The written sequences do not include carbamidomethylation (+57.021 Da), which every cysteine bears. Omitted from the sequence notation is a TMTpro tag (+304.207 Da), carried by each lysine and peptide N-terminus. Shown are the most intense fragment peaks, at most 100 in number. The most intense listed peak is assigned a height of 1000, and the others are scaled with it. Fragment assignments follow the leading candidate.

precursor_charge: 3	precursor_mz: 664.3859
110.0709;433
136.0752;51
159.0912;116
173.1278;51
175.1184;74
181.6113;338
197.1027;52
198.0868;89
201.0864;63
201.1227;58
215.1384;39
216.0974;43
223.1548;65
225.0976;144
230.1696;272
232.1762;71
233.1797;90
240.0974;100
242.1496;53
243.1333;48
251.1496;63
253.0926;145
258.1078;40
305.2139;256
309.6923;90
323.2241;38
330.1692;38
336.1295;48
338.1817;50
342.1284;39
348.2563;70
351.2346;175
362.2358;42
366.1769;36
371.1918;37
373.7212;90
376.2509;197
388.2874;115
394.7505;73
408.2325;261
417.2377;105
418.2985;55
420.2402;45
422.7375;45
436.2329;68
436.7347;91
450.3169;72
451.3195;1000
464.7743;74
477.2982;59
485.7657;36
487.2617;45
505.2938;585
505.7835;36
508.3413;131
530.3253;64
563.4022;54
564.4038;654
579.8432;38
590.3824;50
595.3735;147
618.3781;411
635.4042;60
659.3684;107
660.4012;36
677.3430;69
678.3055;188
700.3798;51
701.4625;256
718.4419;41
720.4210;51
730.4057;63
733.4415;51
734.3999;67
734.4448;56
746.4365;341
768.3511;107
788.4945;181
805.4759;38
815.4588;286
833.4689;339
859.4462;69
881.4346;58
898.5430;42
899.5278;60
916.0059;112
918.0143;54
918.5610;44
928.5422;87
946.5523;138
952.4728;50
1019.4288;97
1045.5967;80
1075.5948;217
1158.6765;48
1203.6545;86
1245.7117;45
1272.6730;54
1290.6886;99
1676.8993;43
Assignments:
Imm-H	110.07
internal-SL-CO	173.13
internal-SH-CO	197.10
internal-QS-H2O	198.09
internal-SL	201.12
internal-EL-CO	215.14
internal-QS	216.10
internal-HL-CO	223.15
internal-SH	225.10
internal-EQ-H2O	240.10
internal-LQ	242.15
internal-EL	243.13
internal-HL	251.15
internal-EQ	258.11
cleaved tag	305.21
internal-SHL	338.18
a1	348.26
y3²⁺	351.23
internal-ELQ	371.19
b1	376.25
y4²⁺	394.75
y1	451.32
a2	477.30
b2	505.29
y2	564.40
y7²⁺	579.84
a3	590.38
b3	618.38
y3	701.46
a4	718.44
b4	746.44
y4	788.49
a5	805.48
b5-H2O	815.46
b5	833.47
y5-H2O	898.54
y5-NH3	899.53
a6	918.56
b6-H2O	928.54
b6	946.55
y6	1045.60
b7	1075.59
y7	1158.68
b8	1203.65
y8	1245.71
b9-H2O	1272.67
b9	1290.69
Top candidate: AELQSLEQSHLK
ID confidence: 0.99
Molecular formula: C75[13C]14H149N19[15N]4O27; Intensity explained: 62%; Bonds covered: 11 of 11; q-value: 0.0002; Observed mass: 1990.136 Da; Stretches of unproven order: none
Apparently also in the isolation window: DTSCLAEQWSGK (3+, m/z 664.01): y2 508.34, y3 595.37, b4 768.35, b5 881.43, b6 952.47

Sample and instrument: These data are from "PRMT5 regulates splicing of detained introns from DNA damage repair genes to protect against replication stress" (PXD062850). This sample is of Homo sapiens origin. Peptides were generated by digestion with trypsin. Measured on Orbitrap Eclipse (HCD).